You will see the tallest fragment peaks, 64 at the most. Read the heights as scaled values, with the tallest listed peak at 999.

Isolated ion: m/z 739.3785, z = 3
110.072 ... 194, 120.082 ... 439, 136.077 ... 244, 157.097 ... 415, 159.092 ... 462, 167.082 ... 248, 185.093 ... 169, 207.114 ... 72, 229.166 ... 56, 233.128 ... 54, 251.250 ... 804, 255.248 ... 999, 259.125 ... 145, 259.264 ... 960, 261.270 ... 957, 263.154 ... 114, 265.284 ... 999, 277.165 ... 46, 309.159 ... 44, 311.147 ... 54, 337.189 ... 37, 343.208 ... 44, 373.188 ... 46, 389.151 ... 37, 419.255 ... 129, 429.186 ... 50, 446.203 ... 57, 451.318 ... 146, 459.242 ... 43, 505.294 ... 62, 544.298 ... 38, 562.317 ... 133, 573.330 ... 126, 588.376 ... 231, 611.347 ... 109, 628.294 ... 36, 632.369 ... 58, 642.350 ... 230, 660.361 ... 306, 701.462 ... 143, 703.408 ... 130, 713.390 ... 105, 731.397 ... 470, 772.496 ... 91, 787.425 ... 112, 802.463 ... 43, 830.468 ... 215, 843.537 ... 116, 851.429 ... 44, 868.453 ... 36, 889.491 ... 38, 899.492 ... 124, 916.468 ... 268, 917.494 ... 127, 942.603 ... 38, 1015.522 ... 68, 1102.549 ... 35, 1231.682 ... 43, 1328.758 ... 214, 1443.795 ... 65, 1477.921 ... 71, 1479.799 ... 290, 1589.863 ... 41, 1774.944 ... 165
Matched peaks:
451.318  y1 +K(tmtpro)
611.347  y2 +C(cam)
868.453  y4 +QE
1015.522  y5 +F
505.294  b2 +(tmtpro)-AE
562.317  b3 +G
787.425  b5 +PQ
916.468  b6 +E
1102.549  b7 +W
851.429  y4-NH3
544.298  b3-H2O
120.082  immonium F
159.092  immonium W
Top hit: (tmtpro)-AEGPQEWVFQEC(cam)K(tmtpro)
Estimated confidence: confident, 99%
Molecular formula: C87[13C]14H152N20[15N]4O29S | Calculated monoisotopic mass: 2215.1229 Da | Matched intensity: 16% | Backbone bonds with an ion: 9 of 12 | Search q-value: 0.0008 | Stretches of unproven order: A1-E2, P4-Q5, Q10-E11
Likely co-fragmented peptide: (tmtpro)-GGPGSAVSPYPSFNPSSDVAALHK(tmtpro), charge 4, m/z 738.39; its peaks: b2 419.255, b4 573.330, y2 588.376, b5 660.361, y3 701.462, b6 731.397, y4 772.496, b7 830.468, y5 843.537, y6 942.603, y12 1589.863

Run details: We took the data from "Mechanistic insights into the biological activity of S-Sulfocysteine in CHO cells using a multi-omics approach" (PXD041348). In terms of species, the sample is from Cricetulus griseus. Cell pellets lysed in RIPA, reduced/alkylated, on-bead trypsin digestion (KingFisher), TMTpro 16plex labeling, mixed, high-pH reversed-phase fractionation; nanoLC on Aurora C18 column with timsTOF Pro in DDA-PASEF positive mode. The sample: run type: fraction series; strain: CHO-K1 GS; material: cells; extract: tryptic peptides, high pH reversed-phase fraction; fraction: fraction 3. Enzyme used for proteolysis: trypsin. Which instrument? timsTOF Pro.